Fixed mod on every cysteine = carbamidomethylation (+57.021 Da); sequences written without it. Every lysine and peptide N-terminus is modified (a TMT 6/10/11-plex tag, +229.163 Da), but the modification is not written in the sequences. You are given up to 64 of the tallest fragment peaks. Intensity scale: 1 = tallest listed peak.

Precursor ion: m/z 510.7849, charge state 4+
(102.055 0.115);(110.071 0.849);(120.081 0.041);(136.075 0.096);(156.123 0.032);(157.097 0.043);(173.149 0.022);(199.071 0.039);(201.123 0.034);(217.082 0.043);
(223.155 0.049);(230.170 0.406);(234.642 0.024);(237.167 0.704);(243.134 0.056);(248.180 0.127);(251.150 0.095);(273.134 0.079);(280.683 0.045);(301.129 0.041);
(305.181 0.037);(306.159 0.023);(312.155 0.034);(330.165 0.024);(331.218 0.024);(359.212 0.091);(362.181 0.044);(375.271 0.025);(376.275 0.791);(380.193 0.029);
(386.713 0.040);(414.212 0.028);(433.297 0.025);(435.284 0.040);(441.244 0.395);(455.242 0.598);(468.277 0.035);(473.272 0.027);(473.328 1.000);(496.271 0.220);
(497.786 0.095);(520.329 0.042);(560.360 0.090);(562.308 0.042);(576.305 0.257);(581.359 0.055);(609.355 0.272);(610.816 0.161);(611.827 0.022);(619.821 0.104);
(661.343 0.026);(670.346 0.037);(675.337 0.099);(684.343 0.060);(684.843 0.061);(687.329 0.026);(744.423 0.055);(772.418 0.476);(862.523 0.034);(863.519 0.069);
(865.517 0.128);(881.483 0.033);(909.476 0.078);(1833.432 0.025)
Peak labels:
376.275	y1+ +K
473.328	y2+ +P
237.167	y2++
560.360	y3+ +S
280.683	y3++
359.212	b1+ +E
496.271	b2+ +H
609.355	b3+ +L
305.181	b3++
772.418	b4+ +Y
386.713	b4++
909.476	b5+ +H
455.242	b5++
576.305	b7++ +LE
619.821	b8++ +S
684.343	b9++ +E
610.816	b8-H2O++
675.337	b9-H2O++
331.218	a1+
468.277	a2+
581.359	a3+
744.423	a4+
881.483	a5+
199.071	int ES-H2O
201.123	int LS
217.082	int ES
223.155	int HL-CO
243.134	int LE
251.150	int HL
273.134	int YH-CO
301.129	int YH
312.155	int LES-H2O
330.165	int LES
362.181	int HLE-H2O
380.193	int HLE
414.212	int HLY
102.055	immonium E
110.071	immonium H
136.075	immonium Y
230.170	cleaved tag
684.843	b9++ isotope
Potential peptides:
1) EHLYHLESELSPK: near certain
Modifications: only the fixed ones; Calculated mass: 2039.1093 Da; Intensity explained: 84%; Bonds covered: 11 of 12; From protein: MYG1 exonuclease (Myg1, Q9JK81); Protein positions: 273-285; Precursor neutral mass: 2039.110 Da; Order not shown by the fragments: L6-E7

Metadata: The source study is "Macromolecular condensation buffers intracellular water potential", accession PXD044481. The sample was sourced from Mus musculus. Digestion: trypsin. Instrument: Q Exactive (fragmentation by HCD).